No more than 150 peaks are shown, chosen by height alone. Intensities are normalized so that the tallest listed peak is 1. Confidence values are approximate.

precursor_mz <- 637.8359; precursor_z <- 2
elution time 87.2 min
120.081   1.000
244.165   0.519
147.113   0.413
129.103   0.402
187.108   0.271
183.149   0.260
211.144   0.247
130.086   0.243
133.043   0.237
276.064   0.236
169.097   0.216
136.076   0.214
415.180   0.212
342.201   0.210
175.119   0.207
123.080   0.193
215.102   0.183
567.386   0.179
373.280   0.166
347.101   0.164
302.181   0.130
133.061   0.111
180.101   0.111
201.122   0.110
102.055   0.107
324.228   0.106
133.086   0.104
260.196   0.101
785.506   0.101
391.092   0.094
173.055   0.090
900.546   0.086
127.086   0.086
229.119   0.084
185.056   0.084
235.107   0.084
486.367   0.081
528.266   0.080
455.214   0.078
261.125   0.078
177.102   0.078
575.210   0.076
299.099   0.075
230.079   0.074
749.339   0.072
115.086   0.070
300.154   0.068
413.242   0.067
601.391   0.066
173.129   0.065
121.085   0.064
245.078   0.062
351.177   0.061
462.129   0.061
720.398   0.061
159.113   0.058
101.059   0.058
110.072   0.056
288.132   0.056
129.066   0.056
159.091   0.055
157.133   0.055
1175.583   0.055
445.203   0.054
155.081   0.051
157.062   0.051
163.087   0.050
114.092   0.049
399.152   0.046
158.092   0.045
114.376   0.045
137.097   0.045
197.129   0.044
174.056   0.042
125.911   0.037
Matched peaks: 147.11 y1 +K, 260.20 y2 +L, 373.28 y3 +L, 486.37 y4 +I, 601.39 y5 +D, 785.51 y7 +AI, 900.55 y8 +D, 1175.58 y10 +DC(+57.02), 215.10 b2 +VD, 129.10 y1-H2O, 130.09 y1-NH3, 187.11 a2, 133.04 imm. C(cam)
Interpretation: VDC(+57.02)DAIDILLK
Confidence: firm, 99%
Molecular formula: C55H95N13O19S
Precursor error: -1.2 ppm
Intensity explained: 25%
Species: Phaeodactylum tricornutum
Order not shown by the fragments: A5-I6

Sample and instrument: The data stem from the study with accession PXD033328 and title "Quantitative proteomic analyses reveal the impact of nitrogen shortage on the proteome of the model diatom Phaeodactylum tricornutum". The analysed material came from Phaeodactylum tricornutum. Conditions of this sample: strain: Pt1 CCMP2561; material: cells; time: 7 days. Protease: trypsin. The instrument was Q Exactive HF, and the fragmentation method was HCD.